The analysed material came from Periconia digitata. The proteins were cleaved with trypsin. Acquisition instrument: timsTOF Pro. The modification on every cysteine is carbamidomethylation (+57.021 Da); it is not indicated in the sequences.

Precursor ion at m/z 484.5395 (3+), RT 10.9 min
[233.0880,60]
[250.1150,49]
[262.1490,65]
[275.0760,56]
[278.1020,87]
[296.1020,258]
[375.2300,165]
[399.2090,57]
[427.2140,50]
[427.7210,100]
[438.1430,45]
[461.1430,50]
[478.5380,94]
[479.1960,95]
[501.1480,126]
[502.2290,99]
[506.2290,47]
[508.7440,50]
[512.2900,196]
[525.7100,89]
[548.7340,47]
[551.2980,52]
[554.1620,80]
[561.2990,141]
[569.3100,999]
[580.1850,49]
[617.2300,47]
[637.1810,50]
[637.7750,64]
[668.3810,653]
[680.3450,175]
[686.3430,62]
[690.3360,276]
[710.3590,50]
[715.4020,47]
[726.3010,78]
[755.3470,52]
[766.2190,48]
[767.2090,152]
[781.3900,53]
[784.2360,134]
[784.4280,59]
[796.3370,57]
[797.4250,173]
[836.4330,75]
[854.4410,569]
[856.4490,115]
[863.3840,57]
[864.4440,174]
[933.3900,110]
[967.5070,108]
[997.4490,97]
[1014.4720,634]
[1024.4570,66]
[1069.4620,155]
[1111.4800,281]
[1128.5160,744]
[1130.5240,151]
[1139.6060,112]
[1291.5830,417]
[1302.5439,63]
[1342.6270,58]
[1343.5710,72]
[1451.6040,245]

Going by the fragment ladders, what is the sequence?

With a charge of 3+, the precursor at m/z 484.5395 amounts to 1450.597 Da as a neutral molecule.

y fragments, read from the C-terminus, starting with one water and one proton (19.018):
y2 262.1490: +243.1312 = perhaps D + K, or R + S (order unknown)
y3 375.2300: +113.0810 = L/I
y4 512.2900: +137.0600 = H
y5 569.3100: +57.0200 = G
y6 668.3810: +99.0710 = V
y7 797.4250: +129.0440 = E
y8 854.4410: +57.0160 = G
y9 1014.4720: +160.0310 = C(+57.02)
y10 1128.5160: +114.0440 = N
y11 1291.5830: +163.0670 = Y
Subtract the last y ion from the whole peptide (MH+): 160.02 = C(+57.02)

Series: b; read from: N-terminus; start: a proton (1.007):
b ion 438.1430: +437.1357 = a stretch of undetermined residues
b ion 784.2360: +346.0930 = perhaps C(+57.02) + W (order unknown)

From these steps alone: CYNCGEVGHL[243.1312 Da]. Mass does not tell L from I, so L stands for either.

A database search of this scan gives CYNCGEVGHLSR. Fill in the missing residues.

Gap 243.1312 -> SR (243.133)
Calculated mass 1450.608 Da; observed 1450.597 Da.

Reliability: 99%
Peaks accounted for: 262.1490: y2 +SR, 375.2300: y3 +L, 512.2900: y4 +H, 569.3100: y5 +G, 668.3810: y6 +V, 797.4250: y7 +E, 399.2090: y7++, 854.4410: y8 +G, 427.7210: y8++, 1014.4720: y9 +C, 1128.5160: y10 +N, 1291.5830: y11 +Y, 438.1430: b3 +CYN, 784.2360: b6 +CGE, 551.2980: y5-H2O, 836.4330: y8-H2O, 997.4490: y9-NH3, 1111.4800: y10-NH3, 637.7750: y11-NH3++, 637.1810: b5-H2O, 766.2190: b6-H2O, 767.2090: b6-NH3, 296.1020: a2, 478.5380: prec-H2O+++, 726.3010: prec++, 1451.6040: prec, 461.1430: internal-NCGE